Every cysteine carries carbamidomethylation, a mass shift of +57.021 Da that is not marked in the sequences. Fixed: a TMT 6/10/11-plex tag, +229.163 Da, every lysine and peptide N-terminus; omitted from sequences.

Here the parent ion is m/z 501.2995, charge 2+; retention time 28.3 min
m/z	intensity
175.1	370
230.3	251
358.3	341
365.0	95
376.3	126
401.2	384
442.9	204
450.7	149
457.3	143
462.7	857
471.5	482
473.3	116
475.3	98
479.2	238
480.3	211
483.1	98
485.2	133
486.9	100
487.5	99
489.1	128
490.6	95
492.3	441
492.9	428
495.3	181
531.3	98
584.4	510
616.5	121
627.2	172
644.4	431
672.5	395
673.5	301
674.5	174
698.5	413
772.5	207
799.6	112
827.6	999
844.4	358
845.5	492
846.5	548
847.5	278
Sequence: AGIEINR (confidence 0.60); AGVEQLR (confidence 0.10); something unlisted (confidence 0.30)
Another sequence also explains some of the peaks.
Precursor neutral mass: 1000.584 Da
What each peak is for the first candidate:
175.1  y1
531.3  y4
644.4  y5
358.3  b2
471.5  b3
827.6  b6
492.3  parent-H2O 2+

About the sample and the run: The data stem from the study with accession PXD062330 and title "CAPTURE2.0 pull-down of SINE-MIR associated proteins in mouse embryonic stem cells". Species sampled: Mus musculus. Sample details: strain: embryonic stem cells; material: cells; extract: CAPTURE2.0 biotin pull-down (biotinylated dCas9 with MIR-targeting sgRNAs). Enzyme used for proteolysis: trypsin. For these measurements the instrument was Orbitrap Eclipse and fragmentation was done by CID. Fragment tolerance: 0.5 m/z.